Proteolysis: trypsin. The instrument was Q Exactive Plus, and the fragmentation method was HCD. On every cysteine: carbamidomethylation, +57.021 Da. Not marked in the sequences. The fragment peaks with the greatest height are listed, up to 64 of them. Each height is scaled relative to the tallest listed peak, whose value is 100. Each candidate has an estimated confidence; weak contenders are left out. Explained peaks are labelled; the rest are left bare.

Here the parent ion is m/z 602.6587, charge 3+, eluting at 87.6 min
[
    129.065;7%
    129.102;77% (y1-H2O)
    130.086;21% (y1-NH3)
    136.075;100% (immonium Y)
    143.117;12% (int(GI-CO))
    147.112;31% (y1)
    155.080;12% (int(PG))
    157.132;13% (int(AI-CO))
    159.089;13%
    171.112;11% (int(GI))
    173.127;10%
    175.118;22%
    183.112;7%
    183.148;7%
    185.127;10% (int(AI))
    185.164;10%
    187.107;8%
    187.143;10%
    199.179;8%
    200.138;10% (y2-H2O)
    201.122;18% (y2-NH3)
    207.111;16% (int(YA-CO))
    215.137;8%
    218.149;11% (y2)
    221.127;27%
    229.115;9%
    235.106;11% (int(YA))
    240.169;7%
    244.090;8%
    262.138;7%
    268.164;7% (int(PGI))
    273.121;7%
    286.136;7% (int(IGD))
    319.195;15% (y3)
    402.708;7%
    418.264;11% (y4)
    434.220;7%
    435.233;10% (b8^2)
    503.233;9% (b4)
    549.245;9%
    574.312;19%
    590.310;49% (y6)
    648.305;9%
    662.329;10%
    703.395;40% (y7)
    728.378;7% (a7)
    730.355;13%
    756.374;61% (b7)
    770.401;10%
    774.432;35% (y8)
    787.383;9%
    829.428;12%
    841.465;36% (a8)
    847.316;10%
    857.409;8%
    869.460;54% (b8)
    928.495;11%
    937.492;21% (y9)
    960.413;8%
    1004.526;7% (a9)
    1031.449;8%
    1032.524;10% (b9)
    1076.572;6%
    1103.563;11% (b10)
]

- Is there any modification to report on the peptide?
  No, none to report.

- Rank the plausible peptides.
  MRTNVPGIYAIGDVTAK (0.99)

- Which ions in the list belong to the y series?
  y1, y2, y3, y4, y6, y7, y8 and y9.

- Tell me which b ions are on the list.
  b4, b7, b8, b9 and b10.